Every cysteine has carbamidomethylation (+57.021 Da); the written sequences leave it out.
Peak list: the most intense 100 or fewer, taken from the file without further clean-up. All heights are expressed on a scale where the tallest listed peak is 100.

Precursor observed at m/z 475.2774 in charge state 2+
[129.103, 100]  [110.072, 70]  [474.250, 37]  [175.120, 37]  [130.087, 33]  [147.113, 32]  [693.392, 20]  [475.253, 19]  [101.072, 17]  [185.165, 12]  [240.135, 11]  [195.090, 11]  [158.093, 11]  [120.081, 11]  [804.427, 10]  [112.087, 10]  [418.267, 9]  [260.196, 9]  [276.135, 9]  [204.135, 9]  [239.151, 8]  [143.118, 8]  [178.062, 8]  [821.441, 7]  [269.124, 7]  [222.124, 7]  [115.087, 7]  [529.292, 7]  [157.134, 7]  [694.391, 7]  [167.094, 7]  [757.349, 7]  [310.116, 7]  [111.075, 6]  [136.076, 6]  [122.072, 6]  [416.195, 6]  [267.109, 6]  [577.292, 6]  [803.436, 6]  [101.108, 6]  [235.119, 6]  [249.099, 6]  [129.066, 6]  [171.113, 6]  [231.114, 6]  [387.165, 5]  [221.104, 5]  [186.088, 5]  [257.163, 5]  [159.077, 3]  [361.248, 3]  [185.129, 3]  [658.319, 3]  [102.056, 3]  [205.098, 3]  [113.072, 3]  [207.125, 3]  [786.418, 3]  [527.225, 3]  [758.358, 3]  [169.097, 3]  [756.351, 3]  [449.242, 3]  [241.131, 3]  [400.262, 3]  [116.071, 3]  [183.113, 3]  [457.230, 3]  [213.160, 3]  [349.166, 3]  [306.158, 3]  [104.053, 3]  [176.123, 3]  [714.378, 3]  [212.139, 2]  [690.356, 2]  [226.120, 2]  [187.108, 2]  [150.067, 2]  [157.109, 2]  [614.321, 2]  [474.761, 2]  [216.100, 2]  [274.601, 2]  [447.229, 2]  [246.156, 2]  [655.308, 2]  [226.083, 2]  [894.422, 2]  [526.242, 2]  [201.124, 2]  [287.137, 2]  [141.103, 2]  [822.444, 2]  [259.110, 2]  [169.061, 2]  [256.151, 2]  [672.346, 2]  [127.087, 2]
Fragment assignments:
  147.113 y(1) +K
  260.196 y(2) +L
  361.248 y(3) +T
  418.267 y(4) +G
  693.392 y(6) +FQ
  821.441 y(7) +Q
  257.163 b(2) +KQ
  690.356 b(6)
  803.436 b(7) +L
  129.103 y(1)-H2O
  130.087 y(1)-NH3
  400.262 y(4)-H2O
  201.124 y(4)-NH3^2+
  529.292 y(5)-NH3
  804.427 y(7)-NH3
  239.151 b(2)-H2O
  240.135 b(2)-NH3
  672.346 b(6)-H2O
  786.418 b(7)-NH3
  101.108 a(1)
  269.124 internal QGT-H2O
  287.137 internal QGT
  101.072 imm(Q)
  120.081 imm(F)
  694.391 y(6) 13C
  822.444 y(7) 13C
Match: KQFQGTLK (prob. 99%)
Modifications: none; Elemental formula: C43H72N12O12; Calculated mass: 948.5393 Da; Error: +1.0 ppm; Intensity explained: 41%; Protein match: Large ribosomal subunit protein uL3 (rpl-3, P59671); Location: 378-385; Neutral mass: 948.540 Da; Order not shown by the fragments: F3-Q4

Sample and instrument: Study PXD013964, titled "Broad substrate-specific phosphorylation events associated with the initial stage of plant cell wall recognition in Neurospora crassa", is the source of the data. Taxon: Neurospora crassa. Proteins were proteolysed with trypsin. The instrument used was Q Exactive.